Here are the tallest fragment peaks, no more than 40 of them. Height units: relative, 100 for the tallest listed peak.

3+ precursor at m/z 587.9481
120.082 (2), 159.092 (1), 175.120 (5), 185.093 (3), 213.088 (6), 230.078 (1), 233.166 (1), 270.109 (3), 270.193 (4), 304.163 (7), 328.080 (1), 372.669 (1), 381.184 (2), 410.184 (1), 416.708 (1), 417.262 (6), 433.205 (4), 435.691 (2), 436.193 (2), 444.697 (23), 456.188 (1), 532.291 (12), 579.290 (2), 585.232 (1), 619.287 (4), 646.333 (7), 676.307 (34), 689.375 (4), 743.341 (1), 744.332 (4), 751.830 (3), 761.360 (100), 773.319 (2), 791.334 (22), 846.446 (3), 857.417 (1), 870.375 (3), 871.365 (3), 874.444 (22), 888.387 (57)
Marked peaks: 175.12 y1 +R, 304.16 y2 +E, 433.21 y3 +E, 619.29 y4 +W, 676.31 y5 +G, 791.33 y6 +D, 888.39 y7 +P, 444.70 y7(2+), 270.19 b2 +RL, 417.26 b3 +F, 532.29 b4 +D, 646.33 b5 +N, 761.36 b6 +D, 381.18 b6(2+), 874.44 b7 +L, 773.32 y6-H2O, 870.38 y7-H2O, 871.37 y7-NH3, 435.69 y7-H2O(2+), 744.33 b6-NH3, 372.67 b6-NH3(2+), 857.42 b7-NH3, 846.45 a7, 185.09 int. PD-CO, 213.09 int. PD, 230.08 int. DN, 270.11 int. PDG, 456.19 int. PDGW, 585.23 int. PDGWE, 120.08 Imm-F, 159.09 Imm-W, 436.19 y7-H2O(2+) iso1
Candidate peptides:
- RLFDNDLPDGWEER 99%
Formula: C77H112N22O26
Theoretical neutral mass: 1760.8118 Da
Precursor mass error: +6.0 ppm
Intensity explained: 96%
Backbone bonds with an ion: 12 of 13
Source protein: E3 ubiquitin-protein ligase SMURF2 (SMURF2, Q9HAU4)
Position in protein: 153-166
Species: Homo sapiens
Measured neutral mass: 1760.822 Da
Order not fixed by the main ion series: R1-L2

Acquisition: Sample organism: Homo sapiens. Fragmentation: HCD.